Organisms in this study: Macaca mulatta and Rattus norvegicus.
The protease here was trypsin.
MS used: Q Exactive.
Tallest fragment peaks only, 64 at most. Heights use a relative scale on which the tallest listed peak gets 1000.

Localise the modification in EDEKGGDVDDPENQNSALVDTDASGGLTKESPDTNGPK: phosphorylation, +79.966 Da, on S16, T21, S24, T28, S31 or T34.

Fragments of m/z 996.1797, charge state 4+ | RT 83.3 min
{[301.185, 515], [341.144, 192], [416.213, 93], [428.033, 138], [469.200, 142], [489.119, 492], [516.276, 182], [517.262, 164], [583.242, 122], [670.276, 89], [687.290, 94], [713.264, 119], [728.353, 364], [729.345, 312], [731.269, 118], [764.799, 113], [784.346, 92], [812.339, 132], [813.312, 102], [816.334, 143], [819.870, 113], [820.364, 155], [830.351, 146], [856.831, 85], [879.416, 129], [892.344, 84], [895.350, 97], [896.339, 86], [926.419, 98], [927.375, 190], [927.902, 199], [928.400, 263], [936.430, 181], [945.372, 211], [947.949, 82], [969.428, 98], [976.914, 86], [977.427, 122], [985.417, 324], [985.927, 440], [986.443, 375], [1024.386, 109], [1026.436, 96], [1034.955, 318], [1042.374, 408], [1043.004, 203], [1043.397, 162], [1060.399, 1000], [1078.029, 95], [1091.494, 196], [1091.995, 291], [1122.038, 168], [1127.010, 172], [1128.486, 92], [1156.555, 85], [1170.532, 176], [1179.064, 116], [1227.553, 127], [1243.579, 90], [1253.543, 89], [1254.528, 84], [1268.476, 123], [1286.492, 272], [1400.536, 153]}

The observation of y_8 at 895.350 and y_9 at 1024.386 is consistent with S31 and inconsistent with T28. Evidence: y_5 at 516.276 and y_7 at 728.353. Fits S31. Does not fit T34. S31 accounts for y_8 at 895.350, y_9 at 1024.386 and y_11 at 1253.543, which S24 cannot do. S31 bears the modification, and the peptide is EDEKGGDVDDPENQNSALVDTDASGGLTKES(ph)PDTNGPK.

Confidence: 99%
What each peak is:
- 301.19: y_3
- 516.28: y_5
- 728.35: y_7
- 895.35: y_8
- 1024.39: y_9
- 1253.54: y_11
- 784.35: y_15 2+
- 819.87: y_16 2+
- 927.90: y_18 2+
- 985.42: y_19 2+
- 1034.96: y_20 2+
- 1091.49: y_21 2+
- 1127.01: y_22 2+
- 1170.53: y_23 2+
- 1227.55: y_24 2+
- 830.35: b_8
- 945.37: b_9
- 1060.40: b_10
- 1286.49: b_12
- 1400.54: b_13
- 764.80: b_14 2+
- 926.42: y_9-H3PO4
- 936.43: y_19-H3PO4 2+
- 1026.44: y_20-NH3 2+
- 1078.03: y_22-H3PO4 2+
- 713.26: b_7-H2O
- 812.34: b_8-H2O
- 1268.48: b_12-H2O
- 856.83: b_16-NH3 2+
- 892.34: b_17-NH3 2+
- 341.14: internal PEN
- 469.20: internal PENQ
- 583.24: internal PENQN
- 670.28: internal PENQNS
- 928.40: y_18 2+ isotope
- 985.93: y_19 2+ isotope
- 1092.00: y_21 2+ isotope